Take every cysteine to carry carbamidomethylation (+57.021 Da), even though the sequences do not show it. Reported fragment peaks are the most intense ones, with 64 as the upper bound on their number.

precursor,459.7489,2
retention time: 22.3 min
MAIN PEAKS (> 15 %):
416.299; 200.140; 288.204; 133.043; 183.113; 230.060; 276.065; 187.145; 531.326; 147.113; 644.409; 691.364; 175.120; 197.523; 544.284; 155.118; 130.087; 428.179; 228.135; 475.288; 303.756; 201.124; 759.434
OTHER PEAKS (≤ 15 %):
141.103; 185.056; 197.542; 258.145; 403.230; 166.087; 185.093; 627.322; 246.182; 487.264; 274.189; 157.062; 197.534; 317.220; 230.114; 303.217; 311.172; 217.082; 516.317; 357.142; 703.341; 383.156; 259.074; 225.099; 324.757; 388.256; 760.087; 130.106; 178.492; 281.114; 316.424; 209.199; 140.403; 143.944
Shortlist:
#1 NLSESAAVK (0.99)
Mods: none
Calculated mass: 917.4818 Da
Mass error: +1.6 ppm
Explained intensity: 23%
Bonds covered: 6 of 8
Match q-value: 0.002
Species: Equus caballus
Termini: one end was not made by the enzyme
Matched peaks:
147.113	y(1)
246.182	y(2)
317.220	y(3)
388.256	y(4)
475.288	y(5)
691.364	y(7)
228.135	b(2)
130.087	y(1)-17
200.140	a(2)
230.114	int SAA

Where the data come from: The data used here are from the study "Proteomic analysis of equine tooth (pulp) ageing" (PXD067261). Organism(s): Equus caballus. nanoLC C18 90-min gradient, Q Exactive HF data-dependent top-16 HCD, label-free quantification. Sample conditions: material: dental pulp of cheek tooth; extract: guanidine hydrochloride extract. Proteins were digested with trypsin. The spectra were recorded on Q Exactive HF.